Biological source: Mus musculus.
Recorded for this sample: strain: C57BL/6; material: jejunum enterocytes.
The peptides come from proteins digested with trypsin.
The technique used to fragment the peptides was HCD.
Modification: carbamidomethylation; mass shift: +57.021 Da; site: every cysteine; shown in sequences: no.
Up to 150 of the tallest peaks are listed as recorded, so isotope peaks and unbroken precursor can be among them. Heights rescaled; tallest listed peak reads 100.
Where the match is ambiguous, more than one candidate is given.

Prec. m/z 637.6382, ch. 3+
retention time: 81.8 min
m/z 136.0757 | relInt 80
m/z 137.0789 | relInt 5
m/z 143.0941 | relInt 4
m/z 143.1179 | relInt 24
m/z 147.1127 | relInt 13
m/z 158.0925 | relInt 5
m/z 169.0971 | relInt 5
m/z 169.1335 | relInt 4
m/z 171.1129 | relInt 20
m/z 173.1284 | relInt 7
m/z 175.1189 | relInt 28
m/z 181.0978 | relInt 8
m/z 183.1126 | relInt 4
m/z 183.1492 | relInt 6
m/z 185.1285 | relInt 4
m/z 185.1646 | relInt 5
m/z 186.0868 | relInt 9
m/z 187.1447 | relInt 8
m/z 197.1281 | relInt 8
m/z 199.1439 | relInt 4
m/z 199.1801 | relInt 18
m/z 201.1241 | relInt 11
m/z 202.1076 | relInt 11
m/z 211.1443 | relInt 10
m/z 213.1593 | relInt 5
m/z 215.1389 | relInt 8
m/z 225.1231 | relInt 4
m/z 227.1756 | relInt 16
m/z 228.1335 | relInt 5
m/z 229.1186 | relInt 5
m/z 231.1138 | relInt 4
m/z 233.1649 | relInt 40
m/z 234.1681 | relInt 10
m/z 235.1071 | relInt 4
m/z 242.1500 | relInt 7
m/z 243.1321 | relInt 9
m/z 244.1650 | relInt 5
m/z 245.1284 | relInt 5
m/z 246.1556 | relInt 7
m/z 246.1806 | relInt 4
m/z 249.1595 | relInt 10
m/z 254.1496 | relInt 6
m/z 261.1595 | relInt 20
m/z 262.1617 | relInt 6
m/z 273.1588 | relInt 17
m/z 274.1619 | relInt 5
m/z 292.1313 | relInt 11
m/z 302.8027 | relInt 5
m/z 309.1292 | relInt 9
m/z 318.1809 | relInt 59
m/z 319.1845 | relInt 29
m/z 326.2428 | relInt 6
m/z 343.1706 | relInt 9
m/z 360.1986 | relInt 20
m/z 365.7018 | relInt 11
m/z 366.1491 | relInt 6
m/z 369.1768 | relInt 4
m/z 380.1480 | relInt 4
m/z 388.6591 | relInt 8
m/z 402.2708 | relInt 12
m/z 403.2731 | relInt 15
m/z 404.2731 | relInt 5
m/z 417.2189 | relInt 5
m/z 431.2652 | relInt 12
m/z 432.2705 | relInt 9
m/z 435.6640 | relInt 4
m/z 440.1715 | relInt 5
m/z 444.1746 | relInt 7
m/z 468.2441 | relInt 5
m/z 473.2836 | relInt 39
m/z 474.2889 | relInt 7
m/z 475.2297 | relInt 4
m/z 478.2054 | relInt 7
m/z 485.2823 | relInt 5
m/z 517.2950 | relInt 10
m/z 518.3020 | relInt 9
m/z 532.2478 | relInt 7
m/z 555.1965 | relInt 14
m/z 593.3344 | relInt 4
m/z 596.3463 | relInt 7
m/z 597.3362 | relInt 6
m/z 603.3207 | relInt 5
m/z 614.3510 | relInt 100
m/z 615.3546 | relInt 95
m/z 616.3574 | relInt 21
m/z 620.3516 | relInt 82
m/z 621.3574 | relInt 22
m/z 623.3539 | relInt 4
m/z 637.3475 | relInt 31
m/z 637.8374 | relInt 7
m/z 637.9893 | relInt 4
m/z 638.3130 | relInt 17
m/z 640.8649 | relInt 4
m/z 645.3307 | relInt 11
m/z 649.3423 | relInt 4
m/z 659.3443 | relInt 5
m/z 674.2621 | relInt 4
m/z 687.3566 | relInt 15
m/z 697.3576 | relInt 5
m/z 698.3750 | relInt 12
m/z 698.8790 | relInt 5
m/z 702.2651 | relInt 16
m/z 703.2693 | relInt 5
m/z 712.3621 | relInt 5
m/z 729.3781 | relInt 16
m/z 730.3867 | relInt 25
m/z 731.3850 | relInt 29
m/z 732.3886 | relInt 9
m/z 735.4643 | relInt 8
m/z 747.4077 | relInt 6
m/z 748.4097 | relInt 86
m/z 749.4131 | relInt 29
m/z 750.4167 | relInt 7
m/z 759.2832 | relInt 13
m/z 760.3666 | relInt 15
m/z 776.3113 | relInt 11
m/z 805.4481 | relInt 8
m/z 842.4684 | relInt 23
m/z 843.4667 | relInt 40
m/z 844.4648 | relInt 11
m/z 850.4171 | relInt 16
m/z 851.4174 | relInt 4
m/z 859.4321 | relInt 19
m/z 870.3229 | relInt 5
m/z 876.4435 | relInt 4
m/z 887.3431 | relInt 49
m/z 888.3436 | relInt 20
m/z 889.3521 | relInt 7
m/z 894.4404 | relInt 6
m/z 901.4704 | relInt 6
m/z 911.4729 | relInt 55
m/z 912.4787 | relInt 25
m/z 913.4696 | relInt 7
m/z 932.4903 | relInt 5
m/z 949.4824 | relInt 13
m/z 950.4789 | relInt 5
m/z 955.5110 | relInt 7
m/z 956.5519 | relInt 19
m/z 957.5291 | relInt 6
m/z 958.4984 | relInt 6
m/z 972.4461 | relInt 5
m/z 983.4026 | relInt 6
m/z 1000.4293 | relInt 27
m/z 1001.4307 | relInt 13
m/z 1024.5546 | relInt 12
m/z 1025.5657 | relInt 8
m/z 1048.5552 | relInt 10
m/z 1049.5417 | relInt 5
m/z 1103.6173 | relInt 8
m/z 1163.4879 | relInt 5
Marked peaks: 136.0757 [imm(Y)] | 137.0789 [imm(Y) 13C] | 158.0925 [y1-NH3] | 175.1189 [y1] | 246.1556 [y2] | 309.1292 [b3] | 343.1706 [y3-NH3] | 360.1986 [y3] | 380.1480 [b7 2+] | 435.6640 [b8-NH3 2+] | 440.1715 [b4] | 444.1746 [b8 2+] | 473.2836 [y4] | 474.2889 [y4 13C] | 555.1965 [b5] | 603.3207 [y5-NH3] | 620.3516 [y5] | 621.3574 [y5 13C] | 702.2651 [b6] | 703.2693 [b6 13C] | 731.3850 [y6-NH3] | 732.3886 [y6-NH3 13C] | 748.4097 [y6] | 749.4131 [y6 13C] | 750.4167 [y6 13C2] | 759.2832 [b7] | 870.3229 [b8-NH3] | 887.3431 [b8] | 888.3436 [b8 13C] | 889.3521 [b8 13C2] | 894.4404 [y7-NH3] | 911.4729 [y7] | 912.4787 [y7 13C] | 983.4026 [b9-NH3] | 1000.4293 [b9] | 1001.4307 [b9 13C] | 1024.5546 [y8] | 1025.5657 [y8 13C] | 1163.4879 [b10]
Suggested sequence: GNHMDFGQLYQFLNAR
ID confidence: firm, 99%
Could also be: none
PTMs: none; Elemental formula: C85H123N25O24S; Calculated monoisotopic mass: 1909.8894 Da; Mass error: +1.8 ppm; Intensity explained: 38%; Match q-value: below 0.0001; Source protein: RWD domain-containing protein 2B (Rwdd2b, Q99M03); Location: 260-275; Taxon: Mus musculus; Stretches of unproven order: G1-H3
Probable second peptide in the scan: LQQELDDLVVDLDNQR, charge 3, m/z 638.33; its peaks: 242.1500 [b2] | 417.2189 [y3] | 532.2478 [y4] | 645.3307 [y5] | 958.4984 [y8]